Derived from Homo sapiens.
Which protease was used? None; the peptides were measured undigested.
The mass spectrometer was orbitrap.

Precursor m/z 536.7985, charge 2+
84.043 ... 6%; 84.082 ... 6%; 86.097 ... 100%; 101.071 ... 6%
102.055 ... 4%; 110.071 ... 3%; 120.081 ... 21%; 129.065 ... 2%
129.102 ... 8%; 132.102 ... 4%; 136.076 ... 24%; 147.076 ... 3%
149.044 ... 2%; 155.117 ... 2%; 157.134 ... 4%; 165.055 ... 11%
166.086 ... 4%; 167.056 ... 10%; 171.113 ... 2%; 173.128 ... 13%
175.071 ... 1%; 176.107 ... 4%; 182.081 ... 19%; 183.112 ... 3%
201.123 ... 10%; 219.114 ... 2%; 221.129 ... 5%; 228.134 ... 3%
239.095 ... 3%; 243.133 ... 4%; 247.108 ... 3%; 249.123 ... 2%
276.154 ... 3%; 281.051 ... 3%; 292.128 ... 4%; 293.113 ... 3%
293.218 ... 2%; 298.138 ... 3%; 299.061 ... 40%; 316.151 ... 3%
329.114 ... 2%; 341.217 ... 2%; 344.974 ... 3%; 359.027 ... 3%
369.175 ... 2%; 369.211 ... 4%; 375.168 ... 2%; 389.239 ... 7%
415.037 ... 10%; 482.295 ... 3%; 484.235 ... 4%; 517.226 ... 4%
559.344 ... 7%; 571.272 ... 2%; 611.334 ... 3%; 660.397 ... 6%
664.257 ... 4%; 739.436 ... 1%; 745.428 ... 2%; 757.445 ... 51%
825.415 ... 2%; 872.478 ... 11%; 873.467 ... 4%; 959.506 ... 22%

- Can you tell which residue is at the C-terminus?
  K, lysine.

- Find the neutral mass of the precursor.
  1071.582 Da. Working: subtract the proton mass 1.00728 from the m/z, then multiply by 2.

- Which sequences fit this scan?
  ISDPTGILEK
Certainty: 99%
Competing matches: -

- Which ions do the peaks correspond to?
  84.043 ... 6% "Imm-E-H2O"; 84.082 ... 6% "Imm-K-NH3"; 86.097 ... 100% "Imm-L/I"; 101.071 ... 6% "unknown"
102.055 ... 4% "Imm-E"; 110.071 ... 3% "unknown"; 120.081 ... 21% "unknown"; 129.065 ... 2% "unknown"
129.102 ... 8% "y1-H2O"; 132.102 ... 4% "unknown"; 136.076 ... 24% "unknown"; 147.076 ... 3% "unknown"
149.044 ... 2% "unknown"; 155.117 ... 2% "unknown"; 157.134 ... 4% "unknown"; 165.055 ... 11% "unknown"
166.086 ... 4% "unknown"; 167.056 ... 10% "unknown"; 171.113 ... 2% "internal GI"; 173.128 ... 13% "a2"
175.071 ... 1% "unknown"; 176.107 ... 4% "unknown"; 182.081 ... 19% "unknown"; 183.112 ... 3% "b2-H2O"
201.123 ... 10% "b2"; 219.114 ... 2% "unknown"; 221.129 ... 5% "unknown"; 228.134 ... 3% "unknown"
239.095 ... 3% "unknown"; 243.133 ... 4% "internal LE"; 247.108 ... 3% "unknown"; 249.123 ... 2% "unknown"
276.154 ... 3% "y2"; 281.051 ... 3% "unknown"; 292.128 ... 4% "unknown"; 293.113 ... 3% "unknown"
293.218 ... 2% "unknown"; 298.138 ... 3% "b3-H2O"; 299.061 ... 40% "unknown"; 316.151 ... 3% "b3"
329.114 ... 2% "unknown"; 341.217 ... 2% "unknown"; 344.974 ... 3% "unknown"; 359.027 ... 3% "unknown"
369.175 ... 2% "unknown"; 369.211 ... 4% "internal PTGI"; 375.168 ... 2% "unknown"; 389.239 ... 7% "y3"
415.037 ... 10% "unknown"; 482.295 ... 3% "internal PTGIL"; 484.235 ... 4% "unknown"; 517.226 ... 4% "unknown"
559.344 ... 7% "y5"; 571.272 ... 2% "b6"; 611.334 ... 3% "unknown"; 660.397 ... 6% "y6"
664.257 ... 4% "unknown"; 739.436 ... 1% "y7-H2O"; 745.428 ... 2% "unknown"; 757.445 ... 51% "y7"
825.415 ... 2% "unknown"; 872.478 ... 11% "y8"; 873.467 ... 4% "unknown"; 959.506 ... 22% "y9"

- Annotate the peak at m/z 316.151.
  m/z 316.151 corresponds to b3, i.e. the first 3 residues (ISD), charge 1+.

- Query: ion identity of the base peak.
  Ion Imm-L/I is the peak at m/z 86.097: the immonium ion of leucine or isoleucine.

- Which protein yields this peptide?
  Bridge-like lipid transfer protein family member 1 (BLTP1, Q2LD37), residues 2716 to 2725.